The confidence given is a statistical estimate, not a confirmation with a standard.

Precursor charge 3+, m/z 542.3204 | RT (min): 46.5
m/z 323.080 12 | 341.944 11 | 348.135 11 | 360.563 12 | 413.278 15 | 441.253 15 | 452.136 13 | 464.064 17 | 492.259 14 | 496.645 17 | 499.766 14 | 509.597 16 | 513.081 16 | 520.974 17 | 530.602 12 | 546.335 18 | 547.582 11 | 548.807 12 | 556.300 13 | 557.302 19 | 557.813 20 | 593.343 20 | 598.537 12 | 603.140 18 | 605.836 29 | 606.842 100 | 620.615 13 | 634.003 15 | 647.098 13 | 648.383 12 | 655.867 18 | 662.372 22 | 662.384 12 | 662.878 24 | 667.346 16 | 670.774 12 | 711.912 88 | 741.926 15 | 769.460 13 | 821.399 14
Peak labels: y(4)+ (413.278), b(9)-NH3++ (492.259), b(10)++ (557.302), b(11)++ (606.842), b(6)+ (667.346), b(13)++ (711.912)
Best match: HLSSNKFSVLVPLLA, 0.90
Elemental formula: C76H125N19O20 | Share of listed intensity explained: 33% | Protein: Peroxisomal coenzyme A diphosphatase NUDT7 (Nudt7, Q99P30) | Position in protein: 34-48 | Precursor neutral mass: 1623.939 Da | Order not shown by the fragments: H1-K6, F7-L10, P12-L13, L14-A15

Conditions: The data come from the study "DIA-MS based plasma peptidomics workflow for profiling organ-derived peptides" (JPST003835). The sample derives from Mus musculus. Experimental condition: material: liver; extract: endogenous peptide extract. Digestion protocol: none (no protease). Mass spectrometer used: timsTOF HT.